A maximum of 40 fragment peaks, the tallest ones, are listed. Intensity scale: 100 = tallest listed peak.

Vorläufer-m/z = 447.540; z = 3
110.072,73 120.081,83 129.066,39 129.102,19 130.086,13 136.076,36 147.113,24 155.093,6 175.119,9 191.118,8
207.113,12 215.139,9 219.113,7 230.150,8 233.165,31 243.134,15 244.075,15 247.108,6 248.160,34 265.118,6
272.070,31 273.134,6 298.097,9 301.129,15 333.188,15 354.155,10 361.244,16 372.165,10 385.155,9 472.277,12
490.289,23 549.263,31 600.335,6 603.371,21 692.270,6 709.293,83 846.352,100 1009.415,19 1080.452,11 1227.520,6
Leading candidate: LFAYHC(cam)SETGR [near certain, 99%]
Theoretical neutral mass: 1339.5979 Da | Matched intensity: 63% | Bonds covered: 8 of 10 | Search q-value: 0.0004 | Source protein: SFRICE_017831 (LOC118273340, A0A2H1VNR4) | Position in protein: 145-155 | Taxon: Spodoptera frugiperda | Precursor neutral mass: 1339.598 Da | Order not fixed by the main ion series: S7-E8, T9-G10
Fragment annotation: 846.35 [y7], 709.29 [y6], 120.08 [imm F], 110.07 [imm H], 136.08 [imm Y], 233.17 [a2], 549.26 [y5], 1009.42 [y8], 301.13 [internal YH], 333.19 [y3], 1080.45 [y9], 372.17 [internal AYH], 298.10 [internal HC(cam)], 175.12 [y1], 191.12 [internal FA-CO], 219.11 [internal FA], 692.27 [y6-NH3], 1227.52 [y10], 273.13 [internal YH-CO]

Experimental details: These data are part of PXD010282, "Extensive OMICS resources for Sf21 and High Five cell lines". The study's record names Spodoptera frugiperda and Trichoplusia ni. Experimental condition: strain: Sf21; material: cells; extract: tryptic peptides, high pH reversed-phase prefractionated; method: MaxQuant Andromeda peak list, HCD FTMS. Peptides were produced with trypsin as the protease. Multiply charged fragments may be listed at their singly charged m/z, since the data were charge-deconvoluted.